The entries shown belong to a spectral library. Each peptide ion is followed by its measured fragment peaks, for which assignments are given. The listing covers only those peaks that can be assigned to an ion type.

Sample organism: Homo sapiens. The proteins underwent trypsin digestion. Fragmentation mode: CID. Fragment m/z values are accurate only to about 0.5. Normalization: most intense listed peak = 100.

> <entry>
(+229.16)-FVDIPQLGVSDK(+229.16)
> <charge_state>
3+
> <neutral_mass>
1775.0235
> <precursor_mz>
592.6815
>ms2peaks
(550.39,100) b8²⁺
(578.34,59) y3
(643.55,46) b10²⁺
(521.99,44) b7²⁺
(704.38,26) b4
(491.27,26) y2
(376.30,23) y1
(465.22,19) b6²⁺
(734.29,16) y5
(677.27,15) y4
(599.82,12) b9²⁺
(929.50,11) b6
(579.34,10) y3 M+1
(424.27,10) y6²⁺
(536.66,9) y8²⁺
(705.37,7) b4 M+1
(735.34,6) y5 M+1
(560.30,6) y3-H2O
(492.22,6) y2 M+1
(930.55,4) b6 M+1
Est. probability: 99%

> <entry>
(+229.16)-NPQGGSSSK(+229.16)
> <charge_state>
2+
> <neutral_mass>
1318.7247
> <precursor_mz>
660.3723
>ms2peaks
(344.21,100) b1
(651.69,89) parent-H2O²⁺
(751.36,51) y6
(316.22,22) a1
(488.87,19) y8²⁺
(569.26,17) b3
(694.37,13) y5
(550.30,13) y3
(637.25,10) y4
(463.30,10) y2
(626.25,10) b4
(770.30,10) b6
(541.28,7) a3
(944.44,7) b8
(857.39,7) b7
(958.47,6) y8-H2O
(552.25,5) b3-NH3
Est. probability: 99%